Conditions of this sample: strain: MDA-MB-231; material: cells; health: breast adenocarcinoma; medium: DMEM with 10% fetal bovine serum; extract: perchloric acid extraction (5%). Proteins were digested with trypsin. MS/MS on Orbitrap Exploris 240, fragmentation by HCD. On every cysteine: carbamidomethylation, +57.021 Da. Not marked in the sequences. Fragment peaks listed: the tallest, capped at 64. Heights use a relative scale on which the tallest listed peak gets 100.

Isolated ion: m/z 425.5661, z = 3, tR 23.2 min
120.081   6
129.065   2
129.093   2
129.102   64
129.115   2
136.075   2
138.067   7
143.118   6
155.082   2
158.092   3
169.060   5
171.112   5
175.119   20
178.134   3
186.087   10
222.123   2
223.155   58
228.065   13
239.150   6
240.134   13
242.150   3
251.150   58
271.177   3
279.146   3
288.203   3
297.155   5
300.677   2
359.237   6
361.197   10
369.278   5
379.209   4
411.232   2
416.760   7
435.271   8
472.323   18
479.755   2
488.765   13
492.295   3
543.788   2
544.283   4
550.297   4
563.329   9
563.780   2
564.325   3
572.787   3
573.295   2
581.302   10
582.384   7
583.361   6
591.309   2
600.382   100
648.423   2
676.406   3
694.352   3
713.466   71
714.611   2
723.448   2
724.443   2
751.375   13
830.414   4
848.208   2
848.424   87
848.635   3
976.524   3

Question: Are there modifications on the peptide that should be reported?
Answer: No modifications to list.

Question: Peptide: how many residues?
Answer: 12 residues in total.

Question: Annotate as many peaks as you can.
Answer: [(175.119, "y1"), (288.203, "y2"), (435.271, "y3"), (550.297, "y4"), (694.352, "y6"), (751.375, "y7"), (848.424, "y8"), (976.524, "y9"), (488.765, "y9^2+"), (581.302, "y11^2+"), (171.112, "b2"), (158.092, "y1-NH3"), (830.414, "y8-H2O"), (479.755, "y9-H2O^2+"), (543.788, "y10-H2O^2+"), (544.283, "y10-NH3^2+"), (572.787, "y11-NH3^2+"), (563.329, "b6-H2O"), (143.118, "a2"), (271.177, "a3"), (411.232, "GQKP internal"), (120.081, "imm. F"), (129.115, "imm. R")]

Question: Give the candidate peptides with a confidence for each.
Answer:
  LGQKPGGSDFLR | 0.99

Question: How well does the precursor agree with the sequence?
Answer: m/z (calc) = 425.5666; error = -1.1 ppm.